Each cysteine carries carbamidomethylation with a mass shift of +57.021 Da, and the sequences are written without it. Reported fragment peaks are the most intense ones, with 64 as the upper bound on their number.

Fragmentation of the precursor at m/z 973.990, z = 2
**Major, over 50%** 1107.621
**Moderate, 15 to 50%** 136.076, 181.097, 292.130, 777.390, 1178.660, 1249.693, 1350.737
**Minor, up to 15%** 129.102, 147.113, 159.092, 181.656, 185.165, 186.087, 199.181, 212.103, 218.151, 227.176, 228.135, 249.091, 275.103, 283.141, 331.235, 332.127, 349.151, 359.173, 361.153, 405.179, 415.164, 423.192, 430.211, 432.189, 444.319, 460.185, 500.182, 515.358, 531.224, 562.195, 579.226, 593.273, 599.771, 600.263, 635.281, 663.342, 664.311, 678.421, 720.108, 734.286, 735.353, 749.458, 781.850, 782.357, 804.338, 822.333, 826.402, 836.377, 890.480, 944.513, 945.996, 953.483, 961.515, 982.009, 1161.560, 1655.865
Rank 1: YQGTM(ox)TAAPNFAYALLAK
Conf.: 0.99
Lower-ranked matches: none
Mods: oxidation on M5
Share of listed intensity explained: 63%
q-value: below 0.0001
Protein: Putative ligase Rv1013 (pks16, O05598)
Species: Mycobacterium tuberculosis
Neutral mass: 1945.965 Da
Residues whose order the peaks leave open: Y1-Q2, T4-M5, P9-F11
Peak labels:
y10+: 1107.621
Imm-Y: 136.076
y11+: 1178.660
b2+: 292.130
y13+: 1350.737
y12+: 1249.693
int PNFAYA: 664.311
y6+: 678.421
y5+: 515.358
int PNFAY: 593.273
y4+: 444.319
y2+: 218.151
y3+: 331.235
b3+: 349.151
int PNF: 359.173
int APNF: 430.211
b2-NH3+: 275.103
y1-H2O+: 129.102
int LL-CO: 199.181
y7+: 749.458
int TM(ox): 249.091
y1+: 147.113
int QG: 186.087
b3-NH3+: 332.127
int PN: 212.103
int LL: 227.176
b5-H2O+: 579.226
int APN: 283.141
b4-H2O+: 432.189

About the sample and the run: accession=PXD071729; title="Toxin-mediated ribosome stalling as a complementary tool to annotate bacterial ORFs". Material from Mycobacterium tuberculosis H37Rv was analysed. Proteins were digested with trypsin. Instrument for these spectra: Orbitrap Eclipse.